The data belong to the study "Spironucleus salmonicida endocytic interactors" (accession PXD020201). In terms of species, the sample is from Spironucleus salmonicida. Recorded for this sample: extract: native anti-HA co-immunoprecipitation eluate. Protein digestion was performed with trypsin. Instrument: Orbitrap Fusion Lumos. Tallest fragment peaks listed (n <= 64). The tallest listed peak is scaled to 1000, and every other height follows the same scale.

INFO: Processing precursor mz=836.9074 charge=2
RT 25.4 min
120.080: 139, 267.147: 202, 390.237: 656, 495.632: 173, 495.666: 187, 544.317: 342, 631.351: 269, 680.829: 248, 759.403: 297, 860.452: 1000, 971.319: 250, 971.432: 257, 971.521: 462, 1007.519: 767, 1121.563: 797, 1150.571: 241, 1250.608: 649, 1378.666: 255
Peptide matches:
* FFQENFTQSGAIQR, probability 99%
Elemental formula: C75H109N21O23 | Precursor mass error: -0.2 ppm | Matched intensity: 69% | Cleavages seen: 8 of 13 | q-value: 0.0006 | Organism: Spironucleus salmonicida | Observed mass: 1671.800 Da
Interpreted peaks:
544.317 y5
631.351 y6
759.403 y7
860.452 y8
1007.519 y9
1121.563 y10
1250.608 y11
1378.666 y12
680.829 y12-H2O++
267.147 a2
120.080 immonium F